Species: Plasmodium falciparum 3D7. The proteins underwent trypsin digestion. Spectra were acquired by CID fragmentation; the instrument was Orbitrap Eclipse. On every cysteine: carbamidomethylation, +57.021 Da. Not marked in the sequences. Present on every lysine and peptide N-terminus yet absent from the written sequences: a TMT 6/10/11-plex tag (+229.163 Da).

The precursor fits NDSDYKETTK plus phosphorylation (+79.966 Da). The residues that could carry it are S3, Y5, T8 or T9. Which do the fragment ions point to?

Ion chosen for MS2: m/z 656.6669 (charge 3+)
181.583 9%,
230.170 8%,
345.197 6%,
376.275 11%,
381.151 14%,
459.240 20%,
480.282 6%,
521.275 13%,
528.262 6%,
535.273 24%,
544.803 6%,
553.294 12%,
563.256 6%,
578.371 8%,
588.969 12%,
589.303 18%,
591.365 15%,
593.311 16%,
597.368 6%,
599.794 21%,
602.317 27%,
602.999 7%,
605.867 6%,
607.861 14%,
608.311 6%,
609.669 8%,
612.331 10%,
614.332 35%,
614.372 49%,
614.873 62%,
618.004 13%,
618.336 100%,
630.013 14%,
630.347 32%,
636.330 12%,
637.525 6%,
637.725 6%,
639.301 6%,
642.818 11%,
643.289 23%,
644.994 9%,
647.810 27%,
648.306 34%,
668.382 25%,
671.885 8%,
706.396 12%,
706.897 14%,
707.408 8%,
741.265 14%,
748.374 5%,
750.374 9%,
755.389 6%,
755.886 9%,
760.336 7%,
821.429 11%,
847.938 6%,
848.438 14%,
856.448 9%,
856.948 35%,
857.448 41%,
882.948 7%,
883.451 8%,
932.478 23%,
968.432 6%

Site = S3; peptide = NDS[+79.9663]DYKETTK. S3, not Y5, is consistent with y6^2 at 614.372, y7^2 at 671.885 and b4 at 741.265. S3 fits y3 at 578.371, y6^2 at 614.372 and b4 at 741.265; the alternative, T8, fails to. The assignment to S3 agrees with y3 at 578.371, y6^2 at 614.372 and b4 at 741.265, while the assignment to T9 does not.

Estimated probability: 99%
Fragment matches: 230.17 [tag ion], 376.28 [y1], 459.24 [b2], 528.26 [b3-98], 578.37 [y3], 614.37 [y6^2], 614.87 [y6^2 isotope], 643.29 [b4-98], 671.89 [y7^2], 706.40 [y8-98^2], 706.90 [y8-98^2 isotope], 707.41 [y4], 741.27 [b4], 755.39 [y8^2], 755.89 [y8^2 isotope]